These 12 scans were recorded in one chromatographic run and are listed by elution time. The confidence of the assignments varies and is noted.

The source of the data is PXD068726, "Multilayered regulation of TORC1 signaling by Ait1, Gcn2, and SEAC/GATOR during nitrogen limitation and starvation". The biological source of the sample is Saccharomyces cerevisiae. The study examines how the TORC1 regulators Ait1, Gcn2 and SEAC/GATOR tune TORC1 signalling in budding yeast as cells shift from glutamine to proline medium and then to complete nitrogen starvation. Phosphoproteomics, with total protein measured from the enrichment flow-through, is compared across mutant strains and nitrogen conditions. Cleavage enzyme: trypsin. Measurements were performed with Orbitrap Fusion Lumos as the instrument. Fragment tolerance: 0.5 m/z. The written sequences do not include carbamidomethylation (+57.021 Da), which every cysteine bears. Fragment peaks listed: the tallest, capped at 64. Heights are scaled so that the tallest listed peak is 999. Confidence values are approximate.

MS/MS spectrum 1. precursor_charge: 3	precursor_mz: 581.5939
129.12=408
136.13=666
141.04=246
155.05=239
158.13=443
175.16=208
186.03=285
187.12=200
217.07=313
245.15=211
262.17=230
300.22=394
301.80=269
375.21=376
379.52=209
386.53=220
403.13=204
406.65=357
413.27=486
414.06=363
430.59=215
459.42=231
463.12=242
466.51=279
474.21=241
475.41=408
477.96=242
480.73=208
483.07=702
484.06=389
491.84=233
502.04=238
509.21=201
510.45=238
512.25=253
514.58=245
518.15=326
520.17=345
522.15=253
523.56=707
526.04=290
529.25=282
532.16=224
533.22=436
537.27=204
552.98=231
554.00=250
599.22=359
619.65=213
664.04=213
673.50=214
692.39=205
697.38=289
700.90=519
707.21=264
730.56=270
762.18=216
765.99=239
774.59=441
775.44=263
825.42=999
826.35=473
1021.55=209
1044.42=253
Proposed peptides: {"NADDAHT[Phospho]IPESHLSR": "99%"}
Elemental formula: C68H108N23O29P
Precursor mass error: +10.2 ppm
Protein: Glycerol uptake/efflux facilitator protein (FPS1, P23900)
Peak identities:
| m/z | ion |
|---|---|
| 158.13 | a2 |
| 175.16 | y1 |
| 186.03 | b2 |
| 245.15 | y2-NH3 |
| 262.17 | y2 |
| 300.22 | y5 2+ |
| 375.21 | y3 |
| 403.13 | b7 2+ |
| 413.27 | y7 2+ |
| 459.42 | b9-H3PO4 2+ or b8 2+ |
| 512.25 | y4 |
| 520.17 | y13 3+ |
| 523.56 | b14 3+ or b10-H3PO4 2+ |
| 599.22 | y5 |
| 692.39 | b13-H3PO4 2+ |
| 707.21 | b7-H3PO4 |
| 730.56 | y13-H3PO4 2+ |
| 765.99 | y14-H3PO4 2+ |
| 825.42 | y7 |
| 826.35 | y7 isotope |
| 1021.55 | y9-H3PO4 |

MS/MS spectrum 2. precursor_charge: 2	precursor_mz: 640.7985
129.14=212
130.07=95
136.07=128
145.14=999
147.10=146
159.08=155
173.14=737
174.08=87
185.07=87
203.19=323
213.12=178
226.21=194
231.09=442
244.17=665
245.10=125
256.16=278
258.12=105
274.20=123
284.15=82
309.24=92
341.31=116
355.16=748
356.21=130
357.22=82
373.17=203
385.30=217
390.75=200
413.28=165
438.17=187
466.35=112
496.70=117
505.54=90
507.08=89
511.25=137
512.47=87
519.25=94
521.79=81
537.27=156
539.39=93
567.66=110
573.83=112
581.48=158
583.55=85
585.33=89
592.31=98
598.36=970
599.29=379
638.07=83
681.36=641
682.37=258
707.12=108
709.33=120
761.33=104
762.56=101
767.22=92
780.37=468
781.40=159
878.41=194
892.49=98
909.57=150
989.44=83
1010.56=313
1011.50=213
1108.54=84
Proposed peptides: {"TATEVT[Phospho]PQEPK": "99%"}
Elemental formula: C51H86N13O23P
Precursor mass error: +9.9 ppm
Protein: DNA-directed RNA polymerases I and III subunit RPAC2 (RPC19, P28000)
Peak identities:
| m/z | ion |
|---|---|
| 129.14 | y1-H2O |
| 145.14 | a2 |
| 147.10 | y1 |
| 173.14 | b2 |
| 226.21 | y2-H2O |
| 244.17 | y2 |
| 256.16 | b3-H2O |
| 274.20 | b3 |
| 341.31 | y6-H3PO4 2+ |
| 373.17 | y3 |
| 585.33 | b6-H3PO4 |
| 598.36 | y5 |
| 599.29 | y5 isotope |
| 681.36 | y6-H3PO4 |
| 761.33 | y6-H2O |
| 780.37 | b7 |
| 781.40 | b7 isotope |
| 878.41 | y7 |
| 909.57 | y8-H3PO4 |
| 989.44 | y8-H2O |
| 1010.56 | y9-H3PO4 |
| 1011.50 | y9-H3PO4 isotope |
| 1108.54 | y9 |

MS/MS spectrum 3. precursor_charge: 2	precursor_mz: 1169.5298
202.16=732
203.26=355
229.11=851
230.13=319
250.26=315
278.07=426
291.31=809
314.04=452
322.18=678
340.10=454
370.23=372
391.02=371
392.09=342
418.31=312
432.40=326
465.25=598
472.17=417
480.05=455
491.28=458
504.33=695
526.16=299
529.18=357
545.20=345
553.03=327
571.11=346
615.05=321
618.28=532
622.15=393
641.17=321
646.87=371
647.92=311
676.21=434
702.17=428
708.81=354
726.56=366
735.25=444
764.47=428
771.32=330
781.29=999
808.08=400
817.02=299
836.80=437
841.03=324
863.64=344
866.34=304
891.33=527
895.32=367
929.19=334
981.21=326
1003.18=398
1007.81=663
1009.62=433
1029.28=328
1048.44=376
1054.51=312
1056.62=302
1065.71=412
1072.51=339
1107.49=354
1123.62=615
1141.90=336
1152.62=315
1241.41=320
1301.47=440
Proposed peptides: {"SNASNNSNPDTINNNYNNVSGK": "90%"}
Elemental formula: C92H144N32O40
Precursor mass error: +10.0 ppm
Protein: Activator of stress genes 1 (ASG1, P40467)
Peak identities:
| m/z | ion |
|---|---|
| 202.16 | b2 |
| 291.31 | y3 |
| 504.33 | y5 |
| 618.28 | y6 |
| 771.32 | b8-H2O |
| 781.29 | y7 |
| 895.32 | y8 |
| 1009.62 | y9 |
| 1123.62 | y10 |

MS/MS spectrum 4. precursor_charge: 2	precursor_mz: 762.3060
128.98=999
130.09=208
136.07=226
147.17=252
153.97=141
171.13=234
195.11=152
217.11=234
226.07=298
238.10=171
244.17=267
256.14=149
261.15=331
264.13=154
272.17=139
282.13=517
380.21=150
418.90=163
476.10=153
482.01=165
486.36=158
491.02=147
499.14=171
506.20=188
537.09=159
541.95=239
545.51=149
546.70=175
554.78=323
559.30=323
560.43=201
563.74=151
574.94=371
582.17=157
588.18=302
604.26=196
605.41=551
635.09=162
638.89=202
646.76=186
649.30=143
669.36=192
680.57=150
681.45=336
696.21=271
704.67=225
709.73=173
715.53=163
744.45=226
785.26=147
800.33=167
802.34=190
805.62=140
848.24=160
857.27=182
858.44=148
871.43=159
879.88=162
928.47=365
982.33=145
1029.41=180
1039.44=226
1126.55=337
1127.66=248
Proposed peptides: {"DTT[Phospho]PTGSDSSSFNK": "98%"}
Elemental formula: C58H91N16O30P
Precursor mass error: +9.8 ppm
Protein: Protein AIR1 (AIR1, P40507)
Peak identities:
| m/z | ion |
|---|---|
| 147.17 | y1 |
| 217.11 | b2 |
| 244.17 | y2-NH3 |
| 261.15 | y2 |
| 380.21 | b3-H2O |
| 554.78 | y11-H2O 2+ |
| 605.41 | y12-H3PO4 2+ |
| 669.36 | y6 |
| 871.43 | y8 |
| 928.47 | y9 |
| 1029.41 | b10 or y10 |
| 1126.55 | y11 |
| 1127.66 | y11 isotope |

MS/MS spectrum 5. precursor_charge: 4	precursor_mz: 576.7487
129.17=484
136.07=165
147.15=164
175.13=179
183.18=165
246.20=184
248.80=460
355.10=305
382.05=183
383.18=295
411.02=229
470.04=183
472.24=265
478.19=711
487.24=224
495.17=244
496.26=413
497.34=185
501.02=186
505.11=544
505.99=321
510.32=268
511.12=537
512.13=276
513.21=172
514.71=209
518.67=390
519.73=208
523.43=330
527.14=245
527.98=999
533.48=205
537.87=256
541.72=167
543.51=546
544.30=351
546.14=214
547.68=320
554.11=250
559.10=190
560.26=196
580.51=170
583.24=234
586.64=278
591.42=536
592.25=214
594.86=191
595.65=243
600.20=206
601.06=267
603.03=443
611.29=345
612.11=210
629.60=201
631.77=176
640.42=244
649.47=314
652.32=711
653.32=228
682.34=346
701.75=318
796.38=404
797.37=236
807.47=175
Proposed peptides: {"RTSSTS[Phospho]S[Phospho]HYNNINADLHAR": "15%", "RTSSTSS[Phospho]HY[Phospho]NNINADLHAR": "10%", "RTSSTS[Phospho]SHY[Phospho]NNINADLHAR": "10%", "RTSST[Phospho]SS[Phospho]HYNNINADLHAR": "5%"}
Too few site-determining ions to place the modification firmly.
Peak identities for the leading candidate:
| m/z | ion |
|---|---|
| 129.17 | a1 |
| 136.07 | imm(Y) |
| 175.13 | y1 |
| 246.20 | y2 |
| 248.80 | y4 2+ |
| 383.18 | y3 |
| 496.26 | y4 |
| 497.34 | y4 isotope |
| 591.42 | y14 3+ |
| 611.29 | y5 |
| 649.47 | b11-H3PO4 2+ |
| 682.34 | y6 |
| 796.38 | y7 |
| 797.37 | y7 isotope |

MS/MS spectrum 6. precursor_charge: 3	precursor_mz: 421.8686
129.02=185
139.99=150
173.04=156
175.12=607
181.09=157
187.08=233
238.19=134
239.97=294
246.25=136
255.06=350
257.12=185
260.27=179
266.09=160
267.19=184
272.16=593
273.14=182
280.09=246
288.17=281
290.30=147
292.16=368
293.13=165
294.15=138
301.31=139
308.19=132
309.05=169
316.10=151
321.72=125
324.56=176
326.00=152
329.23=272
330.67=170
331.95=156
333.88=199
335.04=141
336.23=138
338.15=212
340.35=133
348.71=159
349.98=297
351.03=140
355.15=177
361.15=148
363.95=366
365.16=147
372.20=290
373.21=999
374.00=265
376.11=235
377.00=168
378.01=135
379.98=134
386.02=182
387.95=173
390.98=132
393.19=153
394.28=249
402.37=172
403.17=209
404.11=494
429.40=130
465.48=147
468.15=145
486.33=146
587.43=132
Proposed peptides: {"KYS[Phospho]MSTLTPR": "65%", "KYSMS[Phospho]TLTPR": "30%"}
Too few site-determining ions to place the modification firmly.
Protein: Vacuolar amino acid transporter 4 (AVT4, P50944)
Peak identities for the leading candidate:
| m/z | ion |
|---|---|
| 175.12 | y1 |
| 272.16 | y2 |
| 292.16 | b2 |
| 361.15 | b3-H3PO4 |
| 373.21 | y3 |
| 403.17 | y7 2+ |
| 486.33 | y4 |
| 587.43 | y5 |

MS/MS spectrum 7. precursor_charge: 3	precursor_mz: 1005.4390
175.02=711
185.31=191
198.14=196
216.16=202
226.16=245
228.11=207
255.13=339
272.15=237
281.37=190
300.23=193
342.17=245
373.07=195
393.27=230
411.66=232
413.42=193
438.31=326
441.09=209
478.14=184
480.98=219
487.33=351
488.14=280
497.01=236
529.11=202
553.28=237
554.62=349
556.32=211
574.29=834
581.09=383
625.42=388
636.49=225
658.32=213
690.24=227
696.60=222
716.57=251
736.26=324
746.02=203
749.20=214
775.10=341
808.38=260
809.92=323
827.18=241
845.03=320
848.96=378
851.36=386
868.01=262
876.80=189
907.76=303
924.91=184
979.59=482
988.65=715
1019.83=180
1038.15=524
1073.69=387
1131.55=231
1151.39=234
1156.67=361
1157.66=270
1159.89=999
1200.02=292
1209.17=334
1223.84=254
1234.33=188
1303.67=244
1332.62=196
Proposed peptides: {"TS[Phospho]QSNVGDAVGNADSVEFNSEHDSPSKR": "45%", "TSQS[Phospho]NVGDAVGNADSVEFNSEHDSPSKR": "30%", "T[Phospho]SQSNVGDAVGNADSVEFNSEHDSPSKR": "25%"}
Too few site-determining ions to place the modification firmly.
Protein: Myo-inositol transporter 1 (ITR1, P30605)
Peak identities for the leading candidate:
| m/z | ion |
|---|---|
| 175.02 | y1 |
| 487.33 | y4 |
| 556.32 | y5-H2O |
| 574.29 | y5 |
| 736.26 | b7-H2O |
| 808.38 | y7-H2O |
| 809.92 | y14 2+ |
| 851.36 | b8-H2O |
| 988.65 | y18 2+ |
| 1038.15 | y19 2+ |
| 1073.69 | y20 2+ |
| 1156.67 | y10 |
| 1157.66 | y10 isotope |
| 1159.89 | y22 2+ |
| 1209.17 | y23 2+ |
| 1303.67 | y11 |

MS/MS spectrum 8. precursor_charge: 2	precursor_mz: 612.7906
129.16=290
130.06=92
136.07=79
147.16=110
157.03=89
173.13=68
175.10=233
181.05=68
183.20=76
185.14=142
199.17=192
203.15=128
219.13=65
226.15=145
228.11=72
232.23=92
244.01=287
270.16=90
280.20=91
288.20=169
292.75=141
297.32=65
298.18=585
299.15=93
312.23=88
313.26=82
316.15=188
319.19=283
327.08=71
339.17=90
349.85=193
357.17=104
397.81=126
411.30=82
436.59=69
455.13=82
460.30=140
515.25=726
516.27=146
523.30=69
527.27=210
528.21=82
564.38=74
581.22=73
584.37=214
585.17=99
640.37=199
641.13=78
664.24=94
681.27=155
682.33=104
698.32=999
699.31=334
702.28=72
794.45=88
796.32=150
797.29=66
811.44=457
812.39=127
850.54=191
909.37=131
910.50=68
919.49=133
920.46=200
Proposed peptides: {"DSIINS[Phospho]PVSGR": "99%"}
Elemental formula: C47H82N15O21P
Precursor mass error: +9.7 ppm
Protein: Phosphopantothenoylcysteine decarboxylase subunit SIS2 (SIS2, P36024)
Peak identities:
| m/z | ion |
|---|---|
| 157.03 | y1-H2O |
| 175.10 | y1 or a2 |
| 185.14 | b2-H2O |
| 203.15 | b2 |
| 232.23 | y2 |
| 288.20 | a3 |
| 298.18 | b3-H2O |
| 316.15 | b3 |
| 319.19 | y3 |
| 349.85 | y7-H3PO4 2+ |
| 411.30 | b4-H2O |
| 515.25 | y5 |
| 516.27 | y5 isotope |
| 584.37 | y6-H3PO4 |
| 585.17 | y6-H3PO4 isotope |
| 664.24 | y6-H2O |
| 698.32 | y7-H3PO4 |
| 699.31 | y7-H3PO4 isotope |
| 796.32 | y7 |
| 797.29 | y7 isotope |
| 811.44 | y8-H3PO4 |
| 812.39 | y8-H3PO4 isotope |
| 909.37 | y8 |
| 910.50 | y8 isotope |

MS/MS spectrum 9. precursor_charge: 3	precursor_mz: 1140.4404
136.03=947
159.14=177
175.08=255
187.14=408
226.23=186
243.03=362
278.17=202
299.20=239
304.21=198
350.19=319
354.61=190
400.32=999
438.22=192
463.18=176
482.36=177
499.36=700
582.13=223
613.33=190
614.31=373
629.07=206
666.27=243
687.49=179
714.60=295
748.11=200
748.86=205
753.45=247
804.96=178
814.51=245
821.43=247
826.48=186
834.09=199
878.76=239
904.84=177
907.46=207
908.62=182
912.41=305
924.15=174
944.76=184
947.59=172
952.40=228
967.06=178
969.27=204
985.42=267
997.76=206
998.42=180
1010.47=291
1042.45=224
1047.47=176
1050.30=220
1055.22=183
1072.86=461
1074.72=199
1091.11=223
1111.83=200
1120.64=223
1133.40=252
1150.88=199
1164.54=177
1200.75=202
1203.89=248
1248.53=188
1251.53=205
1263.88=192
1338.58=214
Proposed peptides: {"GEYYNQDNNDGLEEDES[Phospho]ES[Phospho]EQEADVPKR": "70%", "GEYY[Phospho]NQDNNDGLEEDESES[Phospho]EQEADVPKR": "10%", "GEYY[Phospho]NQDNNDGLEEDES[Phospho]ESEQEADVPKR": "5%"}
Too few site-determining ions to place the modification firmly.
Protein: FK506-binding protein 4 (FPR4, Q06205)
Peak identities for the leading candidate:
| m/z | ion |
|---|---|
| 136.03 | imm(Y) |
| 159.14 | a2 |
| 175.08 | y1 |
| 187.14 | b2 |
| 350.19 | b3 |
| 400.32 | y3 |
| 482.36 | y4-NH3 |
| 499.36 | y4 |
| 614.31 | y5 |
| 814.51 | y7 |
| 821.43 | b14 2+ |
| 878.76 | b15 2+ |
| 1042.45 | b18-H3PO4 2+ |
| 1055.22 | y18-H3PO4 2+ |

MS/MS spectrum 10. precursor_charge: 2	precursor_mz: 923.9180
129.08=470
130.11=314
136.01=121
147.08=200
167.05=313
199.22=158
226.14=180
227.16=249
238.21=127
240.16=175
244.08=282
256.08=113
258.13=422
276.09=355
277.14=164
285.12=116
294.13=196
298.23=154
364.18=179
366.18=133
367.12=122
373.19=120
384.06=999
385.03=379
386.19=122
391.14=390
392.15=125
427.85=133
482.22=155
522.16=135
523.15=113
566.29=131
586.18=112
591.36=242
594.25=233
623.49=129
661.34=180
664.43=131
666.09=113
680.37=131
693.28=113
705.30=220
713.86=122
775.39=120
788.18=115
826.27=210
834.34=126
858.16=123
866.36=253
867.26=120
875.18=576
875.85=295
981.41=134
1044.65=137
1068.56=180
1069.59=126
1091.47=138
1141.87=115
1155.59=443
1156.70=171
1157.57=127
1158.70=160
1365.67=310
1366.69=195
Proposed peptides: {"KDGT[Phospho]PISSFENSIDEK": "99%"}
Elemental formula: C75H120N19O33P
Precursor mass error: +9.8 ppm
Protein: Regulator of Ty1 transposition protein 107 (RTT107, P38850)
Peak identities:
| m/z | ion |
|---|---|
| 129.08 | y1-H2O |
| 147.08 | y1 |
| 226.14 | b2-H2O |
| 227.16 | b2-NH3 |
| 244.08 | b2 |
| 258.13 | y2-H2O |
| 276.09 | y2 |
| 373.19 | y3-H2O |
| 384.06 | b4-H3PO4 |
| 391.14 | y3 |
| 392.15 | y3 isotope |
| 482.22 | b4 |
| 591.36 | y5 |
| 594.25 | b6-H3PO4 |
| 623.49 | b12-H3PO4 2+ |
| 705.30 | y6 |
| 834.34 | y7 |
| 866.36 | b8 |
| 867.26 | b8 isotope |
| 875.18 | precursor-H3PO4 2+ |
| 981.41 | y8 |
| 1068.56 | y9 |
| 1069.59 | y9 isotope |
| 1155.59 | y10 |
| 1156.70 | y10 isotope |
| 1365.67 | y12 |
| 1366.69 | y12 isotope |

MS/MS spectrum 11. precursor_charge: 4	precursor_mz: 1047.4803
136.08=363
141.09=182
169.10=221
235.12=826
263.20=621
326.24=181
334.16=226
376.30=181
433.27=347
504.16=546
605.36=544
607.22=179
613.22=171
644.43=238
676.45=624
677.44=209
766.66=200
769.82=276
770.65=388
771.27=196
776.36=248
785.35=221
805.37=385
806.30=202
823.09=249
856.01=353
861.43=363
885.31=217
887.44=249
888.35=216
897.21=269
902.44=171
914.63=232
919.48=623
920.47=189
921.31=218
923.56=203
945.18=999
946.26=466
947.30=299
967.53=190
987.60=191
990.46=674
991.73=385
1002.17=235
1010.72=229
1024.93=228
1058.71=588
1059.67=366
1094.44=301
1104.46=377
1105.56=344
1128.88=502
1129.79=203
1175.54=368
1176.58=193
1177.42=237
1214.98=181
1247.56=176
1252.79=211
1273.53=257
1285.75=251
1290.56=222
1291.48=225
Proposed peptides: {"VYAPPGYEQYARPQDELEDLNAS[Phospho]PLDANANEATAGSNR": "85%"}
Elemental formula: C175H265N50O68P
Precursor mass error: +8.8 ppm
Protein: Protein transport protein SEC9 (SEC9, P40357)
Peak identities:
| m/z | ion |
|---|---|
| 136.08 | imm(Y) |
| 235.12 | a2 |
| 263.20 | b2 |
| 334.16 | b3 |
| 376.30 | y3 |
| 433.27 | y4 |
| 504.16 | y5 |
| 605.36 | y6 |
| 676.45 | y7 |
| 677.44 | y7 isotope |
| 785.35 | y16-H3PO4 2+ |
| 805.37 | y8 |
| 806.30 | y8 isotope |
| 902.44 | y9-NH3 |
| 919.48 | y9 |
| 920.47 | y9 isotope |
| 990.46 | y10 |
| 1104.46 | y11 |
| 1175.54 | y12 |
| 1176.58 | y12 isotope |
| 1273.53 | y13-NH3 |
| 1290.56 | y13 |
| 1291.48 | y13 isotope |

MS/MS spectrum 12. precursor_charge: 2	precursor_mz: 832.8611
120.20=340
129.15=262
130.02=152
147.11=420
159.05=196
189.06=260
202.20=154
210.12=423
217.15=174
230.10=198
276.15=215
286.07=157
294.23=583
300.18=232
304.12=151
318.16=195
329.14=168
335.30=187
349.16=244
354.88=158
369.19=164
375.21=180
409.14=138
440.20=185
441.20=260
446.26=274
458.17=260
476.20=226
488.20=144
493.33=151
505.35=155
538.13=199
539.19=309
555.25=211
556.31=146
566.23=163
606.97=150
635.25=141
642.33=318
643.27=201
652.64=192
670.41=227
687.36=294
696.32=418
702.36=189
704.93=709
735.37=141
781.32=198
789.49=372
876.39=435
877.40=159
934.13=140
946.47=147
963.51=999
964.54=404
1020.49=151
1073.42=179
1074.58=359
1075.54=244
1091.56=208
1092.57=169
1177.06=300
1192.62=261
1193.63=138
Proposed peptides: {"ASS[Phospho]FTQSSFSNFFK": "95%"}
Elemental formula: C73H102N17O26P
Precursor mass error: +9.4 ppm
Protein: Uncharacterized protein YMR124W (YMR124W, P39523)
Peak identities:
| m/z | ion |
|---|---|
| 120.20 | imm(F) |
| 129.15 | y1-H2O |
| 147.11 | y1 |
| 159.05 | b2 |
| 276.15 | y2-H2O |
| 294.23 | y2 |
| 375.21 | b4-H3PO4 |
| 441.20 | y3 |
| 476.20 | b5-H3PO4 |
| 555.25 | y4 |
| 642.33 | y5 |
| 670.41 | y11 2+ |
| 702.36 | b6 |
| 704.93 | y12-H3PO4 2+ |
| 789.49 | y6 |
| 876.39 | y7 or b8 |
| 946.47 | y8-NH3 |
| 963.51 | y8 |
| 964.54 | y8 isotope |
| 1074.58 | y9-NH3 |
| 1075.54 | y9-NH3 isotope |
| 1091.56 | y9 |
| 1092.57 | y9 isotope |
| 1192.62 | y10 |
| 1193.63 | y10 isotope |